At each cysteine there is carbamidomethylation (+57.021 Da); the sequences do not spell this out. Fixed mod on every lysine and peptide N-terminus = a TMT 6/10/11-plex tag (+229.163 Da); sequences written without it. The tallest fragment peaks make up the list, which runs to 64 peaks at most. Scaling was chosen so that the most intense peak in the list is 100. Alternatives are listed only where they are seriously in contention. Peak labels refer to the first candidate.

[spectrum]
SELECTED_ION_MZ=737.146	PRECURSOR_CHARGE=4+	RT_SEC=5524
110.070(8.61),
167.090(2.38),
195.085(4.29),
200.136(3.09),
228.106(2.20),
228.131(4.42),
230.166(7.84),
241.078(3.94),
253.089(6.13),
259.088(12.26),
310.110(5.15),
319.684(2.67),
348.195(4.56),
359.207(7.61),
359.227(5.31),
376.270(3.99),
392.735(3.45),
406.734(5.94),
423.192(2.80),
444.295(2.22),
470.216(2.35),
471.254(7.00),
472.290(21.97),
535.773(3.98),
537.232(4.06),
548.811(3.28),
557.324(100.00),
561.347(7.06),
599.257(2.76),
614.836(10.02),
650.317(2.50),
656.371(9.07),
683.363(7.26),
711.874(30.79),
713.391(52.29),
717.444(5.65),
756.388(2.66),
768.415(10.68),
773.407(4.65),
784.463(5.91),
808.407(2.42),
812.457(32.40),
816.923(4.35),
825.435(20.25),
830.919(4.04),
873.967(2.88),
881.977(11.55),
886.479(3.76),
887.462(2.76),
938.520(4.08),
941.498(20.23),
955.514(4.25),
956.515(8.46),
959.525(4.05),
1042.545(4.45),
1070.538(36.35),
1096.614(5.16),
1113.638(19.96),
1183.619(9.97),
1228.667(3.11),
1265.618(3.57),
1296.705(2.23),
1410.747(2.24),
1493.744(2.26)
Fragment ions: 376.27 y1 | 561.35 y3 | 717.44 y4 | 359.23 y4^2 | 1113.64 y8 | 557.32 y8^2 | 1228.67 y9 | 614.84 y9^2 | 683.36 y10^2 | 711.87 y11^2 | 768.42 y12^2 | 825.44 y13^2 | 881.98 y14^2 | 938.52 y15^2 | 359.21 b1 | 472.29 b2 | 656.37 b4 | 713.39 b5 | 812.46 b6 | 941.50 b7 | 1070.54 b8 | 1183.62 b9 | 1296.71 b10 | 1410.75 b11 | 886.48 y6-NH3 | 1096.61 y8-NH3 | 548.81 y8-NH3^2 | 816.92 y13-NH3^2 | 444.30 a2 | 784.46 a6 | 1042.55 a8 | 167.09 internal GH-CO | 195.09 internal GH | 200.14 internal LN-CO | 228.13 internal LN | 241.08 internal EE-H2O | 253.09 internal HD | 259.09 internal EE | 310.11 internal GHD | 423.19 internal LGHD | 470.22 internal PSGVE | 599.26 internal PSGVEE | 110.07 Imm-H | 230.17 whole tag
Top hit: ELPSGVEELLNLGHDPLADRGQK
ID confidence: 0.99
Competing matches: nothing close
Modifications: only the fixed ones | Backbone bonds with an ion: 17 of 22 | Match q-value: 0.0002 | From protein: Major vault protein (Mvp, Q9EQK5) | Taxon: Mus musculus

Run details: The sample originates from Mus musculus. Sample conditions: run type: fraction series; material: striatum; mixed conditions: vehicle + L-dopa and sitagliptin + L-dopa; fraction: fraction 03. The sample was digested using trypsin. Recorded with HCD fragmentation (instrument: Orbitrap Exploris 240).